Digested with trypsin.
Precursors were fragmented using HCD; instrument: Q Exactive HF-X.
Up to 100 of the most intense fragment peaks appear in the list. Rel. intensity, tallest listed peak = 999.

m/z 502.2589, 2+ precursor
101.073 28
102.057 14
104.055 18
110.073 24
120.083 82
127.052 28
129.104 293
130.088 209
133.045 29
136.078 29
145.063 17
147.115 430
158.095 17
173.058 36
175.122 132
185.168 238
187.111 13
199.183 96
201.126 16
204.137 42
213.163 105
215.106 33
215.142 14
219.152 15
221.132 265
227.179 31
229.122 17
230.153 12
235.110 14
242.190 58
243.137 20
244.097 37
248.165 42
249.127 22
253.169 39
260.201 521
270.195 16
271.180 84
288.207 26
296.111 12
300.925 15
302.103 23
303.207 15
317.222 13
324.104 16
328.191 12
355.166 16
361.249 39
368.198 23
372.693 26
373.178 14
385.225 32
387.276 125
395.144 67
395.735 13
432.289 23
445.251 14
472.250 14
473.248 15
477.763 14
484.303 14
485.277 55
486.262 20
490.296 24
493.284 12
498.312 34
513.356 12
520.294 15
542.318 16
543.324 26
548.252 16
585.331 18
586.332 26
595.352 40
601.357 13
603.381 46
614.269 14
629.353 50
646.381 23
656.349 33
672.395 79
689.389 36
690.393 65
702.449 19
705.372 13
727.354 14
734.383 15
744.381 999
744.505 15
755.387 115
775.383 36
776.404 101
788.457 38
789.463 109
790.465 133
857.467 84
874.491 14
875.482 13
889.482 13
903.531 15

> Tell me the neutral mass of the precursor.
Result 1002.503 Da; calc: (m/z − 1.00728) × 2.

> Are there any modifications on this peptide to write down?
Yep: carbamidomethylation on C3.

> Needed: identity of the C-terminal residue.
It is lysine (K).

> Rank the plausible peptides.
TFC[Carbamidomethyl]YALTK (near certain)

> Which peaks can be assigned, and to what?
m/z 147.115: y1 +K
m/z 248.165: y2 +T
m/z 361.249: y3 +L
m/z 432.289: y4 +A
m/z 595.352: y5 +Y
m/z 755.387: y6 +C[Carbamidomethyl]
m/z 249.127: b2 +TF
m/z 129.104: y1-H2O
m/z 130.088: y1-NH3
m/z 230.153: y2-H2O
m/z 221.132: a2
m/z 395.144: internal C[Carbamidomethyl]YA
m/z 120.083: imm F
m/z 133.045: imm C(cam)
m/z 136.078: imm Y
Another precursor seems to contribute: LRDLMDIK, charge 2, m/z 502.29; its peaks: y2 260.201, b2 270.195, b3 385.225, b4 498.312, b5 629.353, y6 734.383, b6 744.381, b7 857.467